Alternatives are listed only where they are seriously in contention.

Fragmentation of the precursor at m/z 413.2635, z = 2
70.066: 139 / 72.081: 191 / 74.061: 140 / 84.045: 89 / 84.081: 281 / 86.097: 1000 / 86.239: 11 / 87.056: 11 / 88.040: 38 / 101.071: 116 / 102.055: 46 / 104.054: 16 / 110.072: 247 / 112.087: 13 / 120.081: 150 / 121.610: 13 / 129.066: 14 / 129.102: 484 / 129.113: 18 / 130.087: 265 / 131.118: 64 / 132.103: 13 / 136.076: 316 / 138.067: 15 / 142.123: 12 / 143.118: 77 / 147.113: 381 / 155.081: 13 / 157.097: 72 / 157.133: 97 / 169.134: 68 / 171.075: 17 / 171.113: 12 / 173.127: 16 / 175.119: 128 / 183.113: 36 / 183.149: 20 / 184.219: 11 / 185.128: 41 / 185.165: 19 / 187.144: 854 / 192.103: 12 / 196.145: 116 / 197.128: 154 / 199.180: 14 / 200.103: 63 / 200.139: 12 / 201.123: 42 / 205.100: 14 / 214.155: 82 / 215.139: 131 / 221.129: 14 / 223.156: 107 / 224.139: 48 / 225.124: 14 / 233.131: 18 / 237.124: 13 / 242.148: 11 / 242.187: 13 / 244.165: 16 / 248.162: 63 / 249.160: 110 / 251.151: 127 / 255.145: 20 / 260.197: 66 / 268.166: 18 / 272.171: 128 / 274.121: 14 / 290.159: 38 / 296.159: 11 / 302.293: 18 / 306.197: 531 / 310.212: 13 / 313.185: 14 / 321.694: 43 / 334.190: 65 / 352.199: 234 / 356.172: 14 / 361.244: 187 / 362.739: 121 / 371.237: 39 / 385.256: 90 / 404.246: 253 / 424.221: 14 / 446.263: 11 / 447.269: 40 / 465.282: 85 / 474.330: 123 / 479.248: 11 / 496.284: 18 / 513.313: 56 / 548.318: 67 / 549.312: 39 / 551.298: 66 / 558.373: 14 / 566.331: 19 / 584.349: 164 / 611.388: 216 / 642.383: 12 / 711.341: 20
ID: TIHITLK
Estimated confidence: 50%
Other possibilities: TLHITLK 50%
Leucine and isoleucine cannot be told apart here.
Precursor neutral mass: 824.512 Da
Peak annotations (first sequence):
86.097: Imm-L/I
187.144: a2
306.197: y5++
129.102: y1-H2O
147.113: y1
84.081: Imm-K-NH3
130.087: y1-NH3
110.072: Imm-H
352.199: b3
611.388: y5
361.244: y3
197.128: b2-H2O
74.061: a1
215.139: b2
251.151: internal IH
474.330: y4
362.739: y6++
223.156: internal IH-CO
465.282: b4
548.318: b5-H2O
260.197: y2
334.190: b3-H2O
224.139: b4-H2O++
447.269: b4-H2O
566.331: b5
242.187: y2-H2O

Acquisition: Proteins were proteolysed with trypsin.